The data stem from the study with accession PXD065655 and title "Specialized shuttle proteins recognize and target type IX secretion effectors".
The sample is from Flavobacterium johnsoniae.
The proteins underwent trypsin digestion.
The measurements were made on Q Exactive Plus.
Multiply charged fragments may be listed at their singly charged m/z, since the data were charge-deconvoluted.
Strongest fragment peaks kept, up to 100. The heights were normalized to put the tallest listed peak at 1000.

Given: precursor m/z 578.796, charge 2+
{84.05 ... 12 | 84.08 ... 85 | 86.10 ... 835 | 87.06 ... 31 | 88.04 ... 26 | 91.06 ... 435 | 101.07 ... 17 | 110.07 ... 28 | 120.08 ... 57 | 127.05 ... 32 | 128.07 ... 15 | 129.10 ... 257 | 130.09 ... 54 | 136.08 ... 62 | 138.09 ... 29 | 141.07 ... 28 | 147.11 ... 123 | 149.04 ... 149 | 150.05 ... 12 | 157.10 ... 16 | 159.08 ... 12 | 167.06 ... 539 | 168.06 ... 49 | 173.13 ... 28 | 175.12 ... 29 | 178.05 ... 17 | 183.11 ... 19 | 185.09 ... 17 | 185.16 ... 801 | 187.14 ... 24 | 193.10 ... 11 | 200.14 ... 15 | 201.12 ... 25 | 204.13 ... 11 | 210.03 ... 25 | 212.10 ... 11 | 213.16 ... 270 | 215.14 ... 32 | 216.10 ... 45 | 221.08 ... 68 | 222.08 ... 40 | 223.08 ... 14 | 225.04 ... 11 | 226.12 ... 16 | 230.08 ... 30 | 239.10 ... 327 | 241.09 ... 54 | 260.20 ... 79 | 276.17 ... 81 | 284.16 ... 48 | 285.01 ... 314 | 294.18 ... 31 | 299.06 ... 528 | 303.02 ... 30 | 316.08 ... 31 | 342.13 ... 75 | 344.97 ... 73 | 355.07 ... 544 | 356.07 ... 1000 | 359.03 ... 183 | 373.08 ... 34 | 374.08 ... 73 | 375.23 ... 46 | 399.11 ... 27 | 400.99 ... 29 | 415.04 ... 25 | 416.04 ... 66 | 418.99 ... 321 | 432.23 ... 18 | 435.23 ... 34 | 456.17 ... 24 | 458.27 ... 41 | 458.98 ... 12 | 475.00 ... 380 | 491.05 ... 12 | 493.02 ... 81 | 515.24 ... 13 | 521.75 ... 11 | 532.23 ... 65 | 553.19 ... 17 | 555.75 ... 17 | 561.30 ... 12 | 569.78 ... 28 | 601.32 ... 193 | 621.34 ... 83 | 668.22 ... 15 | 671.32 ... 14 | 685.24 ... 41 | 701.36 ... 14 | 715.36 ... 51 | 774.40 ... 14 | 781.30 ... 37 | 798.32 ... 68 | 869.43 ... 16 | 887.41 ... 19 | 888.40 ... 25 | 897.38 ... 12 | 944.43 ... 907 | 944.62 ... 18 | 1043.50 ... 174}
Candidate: IVGD(cam)NPEDIK
How sure: good, 90%
Bond coverage: 8 of 9 | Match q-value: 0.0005 | Species: Flavobacterium johnsoniae | Observed mass: 1155.577 Da | Stretches of unproven order: P6-E7
Fragment annotation: 84.05 -> imm(E-H2O) | 84.08 -> imm(K-NH3) | 86.10 -> imm(L/I) | 87.06 -> imm(N) | 88.04 -> imm(D) | 129.10 -> y1-H2O | 130.09 -> y1-NH3 | 147.11 -> y1 | 185.16 -> a2 | 213.16 -> b2 | 260.20 -> y2 | 342.13 -> internal-PED | 375.23 -> y3 | 456.17 -> internal-NPED | 601.32 -> y5 | 715.36 -> y6 | 887.41 -> y7 | 944.43 -> y8 | 1043.50 -> y9